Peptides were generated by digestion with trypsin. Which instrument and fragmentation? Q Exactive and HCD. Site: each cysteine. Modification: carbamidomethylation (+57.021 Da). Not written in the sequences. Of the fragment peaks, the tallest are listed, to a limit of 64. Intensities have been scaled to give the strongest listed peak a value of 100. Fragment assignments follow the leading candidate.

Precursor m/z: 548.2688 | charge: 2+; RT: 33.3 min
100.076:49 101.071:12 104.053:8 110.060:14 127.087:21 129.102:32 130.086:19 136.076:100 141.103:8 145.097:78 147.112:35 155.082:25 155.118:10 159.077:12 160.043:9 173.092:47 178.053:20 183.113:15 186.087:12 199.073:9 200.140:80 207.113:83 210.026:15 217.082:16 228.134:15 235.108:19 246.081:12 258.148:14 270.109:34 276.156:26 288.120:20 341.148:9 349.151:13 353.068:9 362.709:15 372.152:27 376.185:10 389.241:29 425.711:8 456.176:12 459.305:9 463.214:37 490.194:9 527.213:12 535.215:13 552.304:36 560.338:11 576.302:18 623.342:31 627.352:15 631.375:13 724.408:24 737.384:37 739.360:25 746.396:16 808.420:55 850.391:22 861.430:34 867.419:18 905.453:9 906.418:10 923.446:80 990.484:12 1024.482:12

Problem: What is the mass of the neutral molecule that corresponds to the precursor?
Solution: 1094.523 Da, where the mass equals 2 times (m/z − 1.00728).

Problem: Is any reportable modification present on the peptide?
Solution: No.

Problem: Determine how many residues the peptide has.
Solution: It has 10 residues.

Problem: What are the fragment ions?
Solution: {"y1 +K": 147.112, "y2 +E": 276.156, "y3 +L": 389.241, "y4 +Y": 552.304, "y5 +A": 623.342, "y6 +N": 737.384, "y7 +A": 808.420, "y8 +D": 923.446, "y9 +T": 1024.482, "b2 +AT": 173.092, "b3 +D": 288.120, "y1-H2O": 129.102, "y1-NH3": 130.086, "y2-H2O": 258.148, "y8-NH3": 906.418, "b2-H2O": 155.082, "b3-H2O": 270.109, "b4-H2O": 341.148, "b5-NH3": 456.176, "b6-NH3": 527.213, "a2": 145.097, "internal-AN": 186.087, "internal-TD-H2O": 199.073, "internal-AY-CO": 207.113, "internal-TD": 217.082, "internal-AY": 235.108, "internal-NAY": 349.151, "internal-DANA": 372.152, "imm. Y": 136.076}

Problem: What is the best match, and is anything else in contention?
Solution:
#1 ATDANAYLEK (confidence 0.99)

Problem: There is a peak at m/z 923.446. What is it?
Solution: m/z: 923.446 | Ion: y8 | Description: the last 8 residues (DANAYLEK), charge 1+

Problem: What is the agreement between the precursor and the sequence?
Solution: Error in ppm: -1.2 (calculated m/z 548.2695).

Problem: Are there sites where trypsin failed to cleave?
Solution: Missed sites: 0.

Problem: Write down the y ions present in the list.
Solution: y1, y2, y3, y4, y5, y6, y7, y8 and y9.